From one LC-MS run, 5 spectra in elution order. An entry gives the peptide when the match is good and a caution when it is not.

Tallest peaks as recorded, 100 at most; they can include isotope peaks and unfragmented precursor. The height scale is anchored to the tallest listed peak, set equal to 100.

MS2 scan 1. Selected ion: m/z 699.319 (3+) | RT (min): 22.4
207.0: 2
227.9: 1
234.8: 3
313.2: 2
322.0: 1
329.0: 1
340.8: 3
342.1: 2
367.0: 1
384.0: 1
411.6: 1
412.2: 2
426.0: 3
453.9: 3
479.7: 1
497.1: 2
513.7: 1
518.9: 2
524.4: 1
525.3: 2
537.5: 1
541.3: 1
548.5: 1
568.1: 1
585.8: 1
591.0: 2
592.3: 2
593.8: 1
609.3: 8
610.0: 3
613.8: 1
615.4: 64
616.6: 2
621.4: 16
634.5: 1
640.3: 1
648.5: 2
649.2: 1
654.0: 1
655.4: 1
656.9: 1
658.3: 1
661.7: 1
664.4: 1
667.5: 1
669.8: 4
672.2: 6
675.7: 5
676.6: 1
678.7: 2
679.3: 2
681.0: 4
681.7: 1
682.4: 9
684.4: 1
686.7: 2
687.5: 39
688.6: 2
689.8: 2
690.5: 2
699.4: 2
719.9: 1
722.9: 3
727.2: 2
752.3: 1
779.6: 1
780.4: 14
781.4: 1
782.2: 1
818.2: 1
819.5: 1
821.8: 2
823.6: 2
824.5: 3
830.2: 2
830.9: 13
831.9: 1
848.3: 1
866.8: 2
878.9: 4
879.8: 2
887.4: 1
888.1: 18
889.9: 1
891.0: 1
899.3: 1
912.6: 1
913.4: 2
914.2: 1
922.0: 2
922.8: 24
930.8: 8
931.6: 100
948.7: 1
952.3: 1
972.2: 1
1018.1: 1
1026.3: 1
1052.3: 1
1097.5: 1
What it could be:
1. AYSNTDM[Oxidation]AEAIGQ[Deamidated]SVGHTAR: 0.90
Molecular formula: C85H134N26O34S
Organism: Trichococcus patagoniensis
Order not shown by the fragments: A1-Y2, M7-I11, G12-R20
Marked peaks:
y9: 913.4
y14++: 722.9
y15++: 780.4
y16++: 830.9
y17++: 888.1
y18++: 931.6
y17-H2O++: 878.9
y18-H2O+++: 615.4
y18-H2O++ or y18-NH3++: 922.8
y9 iso1: 914.2

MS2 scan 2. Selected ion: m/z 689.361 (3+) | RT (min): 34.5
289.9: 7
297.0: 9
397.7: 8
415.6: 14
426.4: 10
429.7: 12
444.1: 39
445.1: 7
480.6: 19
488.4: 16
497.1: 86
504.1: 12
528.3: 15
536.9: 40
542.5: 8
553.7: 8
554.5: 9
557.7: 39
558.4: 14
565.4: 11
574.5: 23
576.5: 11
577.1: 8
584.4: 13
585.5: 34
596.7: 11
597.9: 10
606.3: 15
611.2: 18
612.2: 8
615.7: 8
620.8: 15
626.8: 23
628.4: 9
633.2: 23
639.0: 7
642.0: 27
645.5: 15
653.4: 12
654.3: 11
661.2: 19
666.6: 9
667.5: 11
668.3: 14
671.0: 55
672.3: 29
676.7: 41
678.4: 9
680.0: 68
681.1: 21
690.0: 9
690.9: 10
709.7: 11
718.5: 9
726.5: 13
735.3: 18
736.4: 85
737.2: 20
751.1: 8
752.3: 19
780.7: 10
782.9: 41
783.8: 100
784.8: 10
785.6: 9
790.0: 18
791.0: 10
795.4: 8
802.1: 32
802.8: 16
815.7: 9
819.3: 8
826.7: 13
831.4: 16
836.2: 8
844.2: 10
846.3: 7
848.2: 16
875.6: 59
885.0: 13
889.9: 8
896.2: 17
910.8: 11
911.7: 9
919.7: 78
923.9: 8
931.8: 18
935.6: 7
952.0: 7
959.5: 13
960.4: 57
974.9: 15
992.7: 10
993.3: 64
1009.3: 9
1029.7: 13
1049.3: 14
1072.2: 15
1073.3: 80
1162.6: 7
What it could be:
1. LNANAHPIQ[Deamidated]LPIGSEDTFK: 0.40
2. LNANAHPIQLPIGSEDTFK picked at isotope +1: 0.30
3. LN[Deamidated]ANAHPIQLPIGSEDTFK: 0.15
4. LNAN[Deamidated]AHPIQLPIGSEDTFK: 0.10
Organism: Trichococcus patagoniensis
Marked peaks under the best match:
y5: 639.0
y8: 896.2
y9: 993.3
y9++: 497.1
y10++: 553.7
y17++: 919.7
b8: 831.4
b9++: 480.6
b10: 1073.3
b11++: 585.5
b13++: 671.0
b16++: 836.2
b10-H2O++ or y14+++: 528.3
b9 or b18++: 960.4

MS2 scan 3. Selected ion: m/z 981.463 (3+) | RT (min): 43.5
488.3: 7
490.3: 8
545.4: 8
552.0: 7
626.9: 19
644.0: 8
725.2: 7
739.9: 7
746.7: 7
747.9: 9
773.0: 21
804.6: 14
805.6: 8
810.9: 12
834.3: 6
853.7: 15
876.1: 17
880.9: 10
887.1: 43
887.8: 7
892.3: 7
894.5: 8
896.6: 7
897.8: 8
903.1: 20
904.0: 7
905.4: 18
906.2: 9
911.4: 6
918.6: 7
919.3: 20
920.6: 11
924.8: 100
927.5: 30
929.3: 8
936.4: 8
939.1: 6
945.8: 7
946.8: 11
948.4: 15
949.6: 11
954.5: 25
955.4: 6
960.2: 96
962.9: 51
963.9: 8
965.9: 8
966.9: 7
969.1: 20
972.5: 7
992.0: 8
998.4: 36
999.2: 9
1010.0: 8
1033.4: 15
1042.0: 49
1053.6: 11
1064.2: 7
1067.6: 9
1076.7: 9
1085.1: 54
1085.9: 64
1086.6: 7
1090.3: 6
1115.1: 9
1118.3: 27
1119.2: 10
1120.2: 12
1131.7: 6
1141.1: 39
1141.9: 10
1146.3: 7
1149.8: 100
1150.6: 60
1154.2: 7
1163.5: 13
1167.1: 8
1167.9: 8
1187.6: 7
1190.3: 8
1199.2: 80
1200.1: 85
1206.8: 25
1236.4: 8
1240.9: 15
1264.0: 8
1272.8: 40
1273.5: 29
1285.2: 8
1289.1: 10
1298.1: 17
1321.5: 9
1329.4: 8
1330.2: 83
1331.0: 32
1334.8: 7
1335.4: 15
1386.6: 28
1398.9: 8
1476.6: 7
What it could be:
1. VAINM[Dioxidation]VESSAAMVNEEDM[Oxidation]LGALMFGHK: 0.20
2. VAINM[Dioxidation]VESSAAMVNEEDMLGALM[Oxidation]FGHK: 0.15
3. none of these: 0.65
Marked peaks under the best match:
y4: 488.3
y14++: 804.6
y23++: 1272.8
y24+++: 887.1
y25++: 1386.6
y25+++: 924.8
b12: 1236.4
b19++: 1042.0
b26++: 1398.9
y13-NH3: 1476.6
b17-H2O++: 903.1
y24++ or b25++: 1330.2

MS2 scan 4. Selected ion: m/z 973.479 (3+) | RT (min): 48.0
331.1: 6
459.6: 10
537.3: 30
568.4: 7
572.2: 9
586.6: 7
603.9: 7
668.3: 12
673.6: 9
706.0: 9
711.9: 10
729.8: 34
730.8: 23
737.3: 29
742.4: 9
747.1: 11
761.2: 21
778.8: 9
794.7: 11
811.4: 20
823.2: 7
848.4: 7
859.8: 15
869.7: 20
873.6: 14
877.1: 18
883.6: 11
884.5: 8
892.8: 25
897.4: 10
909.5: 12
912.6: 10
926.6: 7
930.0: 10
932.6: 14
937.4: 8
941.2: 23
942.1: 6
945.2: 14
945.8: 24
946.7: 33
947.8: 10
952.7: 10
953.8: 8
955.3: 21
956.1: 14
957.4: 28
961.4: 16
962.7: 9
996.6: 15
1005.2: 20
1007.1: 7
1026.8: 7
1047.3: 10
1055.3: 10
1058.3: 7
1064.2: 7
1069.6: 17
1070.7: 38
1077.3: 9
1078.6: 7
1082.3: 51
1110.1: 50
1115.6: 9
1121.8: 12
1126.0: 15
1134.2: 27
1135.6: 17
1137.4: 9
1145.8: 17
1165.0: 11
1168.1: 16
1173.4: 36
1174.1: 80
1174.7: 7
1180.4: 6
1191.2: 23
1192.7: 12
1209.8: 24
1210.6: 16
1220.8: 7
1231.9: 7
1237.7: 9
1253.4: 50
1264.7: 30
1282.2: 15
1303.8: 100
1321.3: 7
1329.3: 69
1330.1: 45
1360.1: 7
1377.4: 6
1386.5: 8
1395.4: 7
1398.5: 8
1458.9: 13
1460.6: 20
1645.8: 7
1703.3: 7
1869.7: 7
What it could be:
1. IFEFLEEEEETVSEAKIEM[Oxidation]ATAEVK picked at isotope +1: 0.99
Molecular formula: C128H201N27O48S
Organism: Trichococcus patagoniensis
Order not shown by the fragments: I1-F2, L5-E8, E9-V12, K16-E18, M19-V24
Marked peaks:
y10: 1135.6
y10++: 568.4
y11++: 603.9
y12++: 668.3
y13++: 711.9
y17++: 941.2
y21++: 1191.2
y21+++: 794.7
y22++: 1264.7
y23++: 1329.3
b4: 537.3
b18++: 1077.3
b24++: 1386.5
b24-H2O++: 1377.4
y14++ or b6-H2O: 761.2

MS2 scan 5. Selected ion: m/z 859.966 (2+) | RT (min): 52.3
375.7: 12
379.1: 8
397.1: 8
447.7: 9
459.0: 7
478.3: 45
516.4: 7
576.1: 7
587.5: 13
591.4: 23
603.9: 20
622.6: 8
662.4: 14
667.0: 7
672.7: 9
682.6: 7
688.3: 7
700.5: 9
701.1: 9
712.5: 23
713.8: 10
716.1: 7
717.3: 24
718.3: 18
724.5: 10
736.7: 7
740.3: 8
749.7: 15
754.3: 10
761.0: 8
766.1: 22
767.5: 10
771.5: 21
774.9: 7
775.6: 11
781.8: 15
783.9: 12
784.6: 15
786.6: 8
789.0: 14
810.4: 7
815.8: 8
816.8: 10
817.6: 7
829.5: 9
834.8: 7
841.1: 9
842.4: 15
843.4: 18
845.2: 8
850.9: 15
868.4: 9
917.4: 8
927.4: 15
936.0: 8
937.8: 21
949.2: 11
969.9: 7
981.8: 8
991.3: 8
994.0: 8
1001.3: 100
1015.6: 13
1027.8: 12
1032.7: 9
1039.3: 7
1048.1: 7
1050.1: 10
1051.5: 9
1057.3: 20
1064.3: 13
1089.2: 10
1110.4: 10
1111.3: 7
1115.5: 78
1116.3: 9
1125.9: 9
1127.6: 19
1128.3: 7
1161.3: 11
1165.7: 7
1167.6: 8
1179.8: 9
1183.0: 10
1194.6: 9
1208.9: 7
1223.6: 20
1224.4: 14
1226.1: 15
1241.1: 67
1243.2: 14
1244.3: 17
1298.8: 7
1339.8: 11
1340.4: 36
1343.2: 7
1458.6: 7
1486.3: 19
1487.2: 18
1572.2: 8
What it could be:
1. LFDVQ[Deamidated]NPELAIVFGR: 0.80
2. LFDVQN[Deamidated]PELAIVFGR: 0.10
Organism: Trichococcus patagoniensis
Marked peaks under the best match:
y3: 379.1
y4: 478.3
y5: 591.4
y6: 662.4
y9: 1001.3
y10: 1115.5
y11: 1244.3
y11++: 622.6
y13: 1458.6
b5: 603.9
b9: 1057.3
b10: 1128.3
b12: 1340.4
b6-NH3: 701.1
b9-H2O: 1039.3
b10-H2O: 1110.4
a5: 576.1
precursor-H2O++: 850.9
y10 iso1: 1116.3

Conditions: Sampled organism(s): Trichococcus patagoniensis. Experimental condition: strain: DSM 18806T; material: cells; treatment: growth at 0 °C; extract: French press lysate, in-gel tryptic digest; fraction: gel slice b. Digestion: trypsin. The measurements used LTQ Orbitrap as the mass spectrometer and CID for fragmentation. Expect fragment mass errors of up to 0.5 m/z.